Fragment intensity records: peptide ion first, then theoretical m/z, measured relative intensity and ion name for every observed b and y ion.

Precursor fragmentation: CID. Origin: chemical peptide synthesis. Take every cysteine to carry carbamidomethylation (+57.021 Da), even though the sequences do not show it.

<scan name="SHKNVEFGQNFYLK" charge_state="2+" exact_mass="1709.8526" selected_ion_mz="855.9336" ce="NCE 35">
<masses>260.197 353.193 421.711 423.260 450.222 467.236 508.764 514.251 566.305 570.329 571.273 622.819 644.807 679.841 684.372 695.347 726.339 743.888 782.881 812.430 842.416 869.452 899.437 1016.520 1027.496 1141.538 1145.563 1244.631 1288.607 1358.674 1451.670 1486.769 1564.754</masses>
<heights>2 15 3 15 5 15 3 5 32 12 3 5 7 7 15 33 17 100 60 43 32 35 3 55 12 10 77 33 13 73 13 25 7</heights>
<label>"y2" "b3" "b7^2" "y3" "b8^2" "b4" "y8^2" "b9^2" "b5" "y4" "b10^2" "y10^2" "b11^2" "y11^2" "y5" "b6" "b12^2" "y12^2" "b13^2" "y6" "b7" "y7" "b8" "y8" "b9" "b10" "y9" "y10" "b11" "y11" "b12" "y12" "b13"</label>
</scan>

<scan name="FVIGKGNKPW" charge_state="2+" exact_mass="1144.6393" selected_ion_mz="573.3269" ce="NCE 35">
<masses>205.097 247.144 302.150 360.228 365.206 393.716 417.250 430.245 450.259 471.282 499.793 544.288 545.345 601.309 602.366 729.404 786.426 844.504 899.510 941.557</masses>
<heights>90 8 14 1 1 3 2 1 29 34 6 3 8 8 2 3 12 12 12 100</heights>
<label>"y1" "b2" "y2" "b3" "y6^2" "y7^2" "b4" "y3" "y8^2" "b9^2" "y9^2" "y4" "b5" "y5" "b6" "y6" "y7" "b8" "y8" "b9"</label>
</scan>

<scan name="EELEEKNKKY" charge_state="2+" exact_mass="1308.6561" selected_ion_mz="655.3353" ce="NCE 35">
<masses>259.092 310.176 372.177 379.682 405.229 438.271 469.751 500.751 501.219 526.293 552.314 564.798 590.814 630.262 680.409 758.357 809.452 872.400 938.494 1000.495 1051.578</masses>
<heights>7 20 7 2 2 5 2 7 4 42 7 100 13 5 10 4 16 5 9 25 5</heights>
<label>"b2" "y2" "b3" "b6^2" "y6^2" "y3" "y7^2" "b8^2" "b4" "y8^2" "y4" "b9^2" "y9^2" "b5" "y5" "b6" "y6" "b7" "y7" "b8" "y8"</label>
</scan>

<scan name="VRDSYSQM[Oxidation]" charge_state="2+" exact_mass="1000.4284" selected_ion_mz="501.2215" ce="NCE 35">
<masses>166.053 256.177 294.112 371.204 381.144 418.698 451.687 458.236 544.207 621.299 631.239 708.331 746.266 836.390</masses>
<heights>36 7 13 4 27 9 9 13 4 51 2 29 13 100</heights>
<label>"y1" "b2" "y2" "b3" "y3" "b7^2" "y7^2" "b4" "y4" "b5" "y5" "b6" "y6" "b7"</label>
</scan>

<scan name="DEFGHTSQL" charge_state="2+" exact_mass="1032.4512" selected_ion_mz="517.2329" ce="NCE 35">
<masses>245.077 260.160 347.193 387.656 392.145 395.198 448.240 449.167 451.686 585.299 586.226 642.321 687.273 774.305 789.389 902.364</masses>
<heights>34 5 3 5 6 17 4 2 100 1 7 17 4 12 47 48</heights>
<label>"b2" "y2" "y3" "b7^2" "b3" "y7^2" "y4" "b4" "b8^2" "y5" "b5" "y6" "b6" "b7" "y7" "b8"</label>
</scan>

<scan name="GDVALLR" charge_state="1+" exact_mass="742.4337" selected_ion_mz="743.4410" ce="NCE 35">
<masses>343.161 456.245 472.324 569.329 571.393</masses>
<heights>2 3 1 2 100</heights>
<label>"b4" "b5" "y4" "b6" "y5"</label>
</scan>

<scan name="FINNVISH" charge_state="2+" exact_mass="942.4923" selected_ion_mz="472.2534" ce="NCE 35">
<masses>156.077 243.109 261.160 285.156 342.177 356.193 375.203 398.719 455.261 489.246 569.304 588.314 683.347 701.398 788.430 796.431</masses>
<heights>5 8 25 3 4 27 6 8 13 2 9 11 100 3 1 4</heights>
<label>"y1" "y2" "b2" "y5^2" "y6^2" "y3" "b3" "y7^2" "y4" "b4" "y5" "b5" "y6" "b6" "b7" "y7"</label>
</scan>

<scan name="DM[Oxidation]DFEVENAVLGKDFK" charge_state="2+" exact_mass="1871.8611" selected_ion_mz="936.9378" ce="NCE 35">
<masses>294.181 378.097 409.208 496.282 525.165 537.303 594.325 610.338 654.208 674.859 707.409 732.837 748.393 753.276 790.351 805.907 806.477 863.885 877.514 879.424 882.319 991.557 996.362 1067.399 1120.600 1166.467 1219.668 1279.551 1336.573 1348.711 1464.667 1495.779 1579.694 1610.806 1726.763</masses>
<heights>12 9 12 6 9 12 38 6 21 9 47 12 44 9 15 44 38 71 38 100 32 38 15 18 44 18 47 12 21 26 6 26 38 6 6</heights>
<label>"y2" "b3" "y3" "y9^2" "b4" "y4" "y5" "y11^2" "b5" "y12^2" "y6" "b13^2" "y13^2" "b6" "b14^2" "y14^2" "y7" "b15^2" "y8" "y15^2" "b7" "y9" "b8" "b9" "y10" "b10" "y11" "b11" "b12" "y12" "b13" "y13" "b14" "y14" "b15"</label>
</scan>

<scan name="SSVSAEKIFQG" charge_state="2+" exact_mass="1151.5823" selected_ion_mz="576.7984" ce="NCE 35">
<masses>204.098 274.140 296.676 345.177 351.166 361.172 396.716 401.719 432.209 440.232 464.250 475.253 489.766 533.282 539.282 561.251 592.345 689.346 721.388 792.425 802.430 879.457 949.499 978.525</masses>
<heights>7 4 2 1 12 5 7 1 4 2 5 6 22 8 100 15 9 6 17 12 18 21 25 4</heights>
<label>"y2" "b3" "y5^2" "b7^2" "y3" "b4" "y7^2" "b8^2" "b5" "y8^2" "y4" "b9^2" "y9^2" "y10^2" "b10^2" "b6" "y5" "b7" "y6" "y7" "b8" "y8" "b9" "y9"</label>
</scan>

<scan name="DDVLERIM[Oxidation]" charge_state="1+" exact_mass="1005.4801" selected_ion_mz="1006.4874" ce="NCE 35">
<masses>330.130 435.238 443.214 572.256 677.365 728.357 776.433 841.441 891.460</masses>
<heights>1 7 2 3 2 31 100 36 65</heights>
<label>"b3" "y3" "b4" "b5" "y5" "b6" "y6" "b7" "y7"</label>
</scan>

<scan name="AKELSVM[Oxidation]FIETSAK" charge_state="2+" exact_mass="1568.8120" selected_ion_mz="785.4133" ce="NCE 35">
<masses>305.182 329.182 398.216 406.230 442.266 471.734 518.281 521.268 529.298 535.272 564.784 621.326 628.366 648.356 676.842 685.847 712.361 749.895 775.402 795.425 922.470 942.460 1035.554 1041.529 1128.561 1164.597 1241.645 1265.645 1352.677 1370.687 1423.714</masses>
<heights>7 17 2 29 20 5 1 2 11 33 1 2 23 19 4 15 5 20 17 28 8 63 20 41 100 19 53 9 12 56 7</heights>
<label>"y3" "b3" "y7^2" "y4" "b4" "y8^2" "b9^2" "y9^2" "b5" "y5" "y10^2" "y11^2" "b6" "y6" "b12^2" "y12^2" "b13^2" "y13^2" "b7" "y7" "b8" "y8" "b9" "y9" "y10" "b10" "y11" "b11" "b12" "y12" "b13"</label>
</scan>